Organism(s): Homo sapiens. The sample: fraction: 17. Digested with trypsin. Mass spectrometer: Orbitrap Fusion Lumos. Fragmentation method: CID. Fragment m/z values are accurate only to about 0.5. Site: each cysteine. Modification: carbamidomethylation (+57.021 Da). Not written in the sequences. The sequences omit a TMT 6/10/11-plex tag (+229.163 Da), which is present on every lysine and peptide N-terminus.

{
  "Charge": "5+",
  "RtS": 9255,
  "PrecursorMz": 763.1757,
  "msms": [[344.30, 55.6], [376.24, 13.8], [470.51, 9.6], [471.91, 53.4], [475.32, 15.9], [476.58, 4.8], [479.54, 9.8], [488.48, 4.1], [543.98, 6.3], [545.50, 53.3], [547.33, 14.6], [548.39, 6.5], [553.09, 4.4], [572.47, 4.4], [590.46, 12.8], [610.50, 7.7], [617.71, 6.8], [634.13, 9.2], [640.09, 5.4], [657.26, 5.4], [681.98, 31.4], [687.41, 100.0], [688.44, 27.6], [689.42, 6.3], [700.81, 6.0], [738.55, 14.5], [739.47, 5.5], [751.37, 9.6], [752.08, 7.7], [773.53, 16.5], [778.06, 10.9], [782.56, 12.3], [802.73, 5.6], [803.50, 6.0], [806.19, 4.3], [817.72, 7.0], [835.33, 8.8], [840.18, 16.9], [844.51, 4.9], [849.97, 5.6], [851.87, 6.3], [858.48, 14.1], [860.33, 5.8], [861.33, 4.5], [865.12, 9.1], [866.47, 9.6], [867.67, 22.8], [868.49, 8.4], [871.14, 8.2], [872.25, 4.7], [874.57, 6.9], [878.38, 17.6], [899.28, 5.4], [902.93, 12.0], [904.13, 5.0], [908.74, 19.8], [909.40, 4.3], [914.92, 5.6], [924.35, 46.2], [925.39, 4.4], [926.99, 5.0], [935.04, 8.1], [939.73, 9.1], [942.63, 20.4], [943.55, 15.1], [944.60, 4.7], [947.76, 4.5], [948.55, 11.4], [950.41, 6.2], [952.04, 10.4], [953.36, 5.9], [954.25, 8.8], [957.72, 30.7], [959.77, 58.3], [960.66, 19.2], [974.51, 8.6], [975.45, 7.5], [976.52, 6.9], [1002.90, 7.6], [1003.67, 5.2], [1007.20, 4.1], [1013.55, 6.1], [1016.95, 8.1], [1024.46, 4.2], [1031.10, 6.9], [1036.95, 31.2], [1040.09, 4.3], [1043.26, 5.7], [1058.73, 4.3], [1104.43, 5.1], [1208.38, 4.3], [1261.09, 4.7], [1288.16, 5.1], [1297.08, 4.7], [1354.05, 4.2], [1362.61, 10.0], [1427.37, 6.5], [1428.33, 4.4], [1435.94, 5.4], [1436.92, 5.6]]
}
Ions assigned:
* 376.24 = y1 +K
* 475.32 = y2 +V
* 590.46 = y3 +D
* 687.41 = y4 +P
* 344.30 = y4^2
* 942.63 = y7 +PSA
* 471.91 = y7^2
* 545.50 = y8^2 +F
* 840.18 = y13^2
* 1040.09 = y17^2
* 547.33 = b3 +IGF
* 773.53 = b5 +PE
* 874.57 = b6 +T
* 1362.61 = b10
* 738.55 = b11^2 +L
* 959.77 = b15^2
* 974.51 = y16-18^2
* 681.98 = y10^2 or b10^2
* 548.39 = b3 13C
* 688.44 = y4 13C
* 943.55 = y7 13C
First choice: IGFPETTEEELEEIASENSDCIFPSAPDVK
Conf.: firm
Modified residues: only the fixed ones; Theoretical neutral mass: 3810.8439 Da; Precursor mass error: -0.5 ppm; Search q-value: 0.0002; Source protein: Serine-threonine kinase receptor-associated protein (STRAP, Q9Y3F4); Position in protein: 320-349; Observed mass: 3810.842 Da